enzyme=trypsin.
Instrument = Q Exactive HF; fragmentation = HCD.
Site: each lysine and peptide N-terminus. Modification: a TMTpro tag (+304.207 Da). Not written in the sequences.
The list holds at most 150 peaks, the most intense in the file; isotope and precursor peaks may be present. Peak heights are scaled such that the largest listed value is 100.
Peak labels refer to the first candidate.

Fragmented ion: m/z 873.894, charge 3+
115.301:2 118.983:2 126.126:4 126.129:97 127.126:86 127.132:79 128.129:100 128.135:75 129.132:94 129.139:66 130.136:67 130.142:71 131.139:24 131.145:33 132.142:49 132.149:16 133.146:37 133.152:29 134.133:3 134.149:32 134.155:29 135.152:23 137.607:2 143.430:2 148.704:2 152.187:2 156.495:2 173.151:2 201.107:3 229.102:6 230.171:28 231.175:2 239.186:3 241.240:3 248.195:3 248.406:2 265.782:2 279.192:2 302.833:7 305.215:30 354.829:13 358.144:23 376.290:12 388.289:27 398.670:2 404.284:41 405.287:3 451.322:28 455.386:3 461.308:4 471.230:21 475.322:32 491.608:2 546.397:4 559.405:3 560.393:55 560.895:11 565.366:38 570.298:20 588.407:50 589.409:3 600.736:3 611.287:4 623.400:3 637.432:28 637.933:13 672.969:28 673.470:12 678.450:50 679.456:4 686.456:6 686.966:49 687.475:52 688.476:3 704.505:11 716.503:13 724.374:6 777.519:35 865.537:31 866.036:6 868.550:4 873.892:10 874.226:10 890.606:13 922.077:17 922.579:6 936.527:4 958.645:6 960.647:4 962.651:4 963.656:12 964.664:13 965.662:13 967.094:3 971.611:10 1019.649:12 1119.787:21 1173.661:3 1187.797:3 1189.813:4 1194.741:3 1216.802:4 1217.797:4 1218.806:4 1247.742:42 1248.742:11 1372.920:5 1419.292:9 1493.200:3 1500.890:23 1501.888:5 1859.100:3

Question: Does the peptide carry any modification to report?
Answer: None to report.

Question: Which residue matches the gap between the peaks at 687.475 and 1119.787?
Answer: The gap comes to 432.312. The residue that fits is lysine (K) with a TMTpro tag, residue mass 432.302.

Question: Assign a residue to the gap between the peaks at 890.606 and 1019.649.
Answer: Difference 129.043, in line with glutamate (E) (residue mass 129.043).

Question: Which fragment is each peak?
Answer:
451.322	y1 +K
565.366	y2 +N
678.450	y3 +L
777.519	y4 +V
890.606	y5 +I
1019.649	y6 +E
1247.742	y8 +PM
1500.890	y11 +PGV
967.094	y12++ +K
404.284	b1 +V
475.322	b2 +A
588.407	b3 +I
687.475	b4 +V
1119.787	b5 +K
560.393	b5++
637.432	b7++ +PG
1372.920	b8 +V
686.966	b8++
865.537	b11++ +PME
922.077	b12++ +I
971.611	b13++ +V
376.290	a1
873.892	precursor+++
201.107	internal PM-CO
229.102	internal PM
358.144	internal PME
471.230	internal PMEI
570.298	internal PMEIV
611.287	internal PGVPME
686.456	internal VKPG
716.503	internal AIVK
305.215	tag ion
126.126	reporter
126.129	reporter
127.126	reporter
127.132	reporter
128.129	reporter
128.135	reporter
129.132	reporter
129.139	reporter
130.136	reporter
130.142	reporter
131.139	reporter
131.145	reporter
132.142	reporter
132.149	reporter
133.146	reporter
133.152	reporter
134.149	reporter
134.155	reporter
135.152	reporter
405.287	b1 isotope
560.895	b5++ isotope
589.409	b3 isotope
637.933	b7++ isotope
679.456	y3 isotope
688.476	b4 isotope
866.036	b11++ isotope
874.226	precursor+++ isotope
922.579	b12++ isotope
1248.742	y8 isotope
1501.888	y11 isotope

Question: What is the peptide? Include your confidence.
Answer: {"VAIVKPGVPMEIVLNK": "almost certain"}

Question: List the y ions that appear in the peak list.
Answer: y1, y2, y3, y4, y5, y6, y8, y11 and y12.

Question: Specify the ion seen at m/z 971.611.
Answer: That's b13++ at m/z 971.611, in other words the first 13 residues (VAIVKPGVPMEIV), charge 2+.

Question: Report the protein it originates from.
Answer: Hypoxia up-regulated protein 1 (Hyou1, Q9JKR6), residues 47 to 62.

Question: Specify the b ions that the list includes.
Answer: b1, b2, b3, b4, b5, b7, b8, b11, b12 and b13.